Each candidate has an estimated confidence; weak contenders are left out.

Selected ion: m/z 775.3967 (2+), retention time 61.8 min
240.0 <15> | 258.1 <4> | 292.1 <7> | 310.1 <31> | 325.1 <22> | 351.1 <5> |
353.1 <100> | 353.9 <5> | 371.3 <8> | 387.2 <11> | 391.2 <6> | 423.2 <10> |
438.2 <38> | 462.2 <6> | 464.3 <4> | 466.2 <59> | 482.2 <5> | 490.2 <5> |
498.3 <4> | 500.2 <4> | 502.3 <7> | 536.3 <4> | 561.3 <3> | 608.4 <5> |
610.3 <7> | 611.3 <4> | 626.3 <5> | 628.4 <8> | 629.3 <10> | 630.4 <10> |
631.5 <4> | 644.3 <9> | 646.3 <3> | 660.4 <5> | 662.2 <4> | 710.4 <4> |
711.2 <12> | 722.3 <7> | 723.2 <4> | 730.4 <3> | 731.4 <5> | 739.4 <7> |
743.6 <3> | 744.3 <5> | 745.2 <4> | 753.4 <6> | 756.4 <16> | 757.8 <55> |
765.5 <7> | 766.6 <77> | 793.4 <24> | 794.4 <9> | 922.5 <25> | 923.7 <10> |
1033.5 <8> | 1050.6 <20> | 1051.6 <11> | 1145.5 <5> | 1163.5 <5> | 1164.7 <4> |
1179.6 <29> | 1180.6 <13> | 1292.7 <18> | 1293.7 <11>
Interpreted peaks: 387.2 (y3), 502.3 (y4), 630.4 (y5), 793.4 (y6), 922.5 (y7), 1050.6 (y8), 1179.6 (y9), 1292.7 (y10), 711.2 (y11++), 258.1 (b2), 371.3 (b3), 500.2 (b4), 628.4 (b5), 1163.5 (b9), 1033.5 (y8-NH3), 240.0 (b2-H2O), 482.2 (b4-H2O), 610.3 (b5-H2O), 739.4 (b6-H2O), 1145.5 (b9-H2O), 766.6 (p-H2O++), 631.5 (y5 13C), 794.4 (y6 13C), 1051.6 (y8 13C), 1164.7 (b9 13C), 1180.6 (y9 13C), 1293.7 (y10 13C)
Shortlist: {"EKIEQEYQDLVR": "99%"}
Elemental formula: C67H108N18O24 | Monoisotopic mass: 1548.7784 Da | Share of listed intensity explained: 43% | Backbone bonds with an ion: 9 of 11 | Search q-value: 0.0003 | Protein: DNA gyrase subunit A (gyrA, A0A7V9Z5B1) | Residues the ladder does not order: L10-R12

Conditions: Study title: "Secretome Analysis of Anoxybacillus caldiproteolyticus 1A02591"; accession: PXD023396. The sample was sourced from Thermaerobacillus caldiproteolyticus. Conditions of this sample: strain: 1A02591; material: culture supernatant (secretome); medium: casein medium (0.3% casein, 0.2% yeast extract, artificial seawater, pH 7.5); time: 12 h growth at 55°C; extract: TCA/acetone precipitated proteins, trypsin digest; genome: JAEILW000000000. Enzyme: trypsin. Setup: LTQ Orbitrap Elite, CID. The fragment scans are low resolution (about ±0.5 m/z).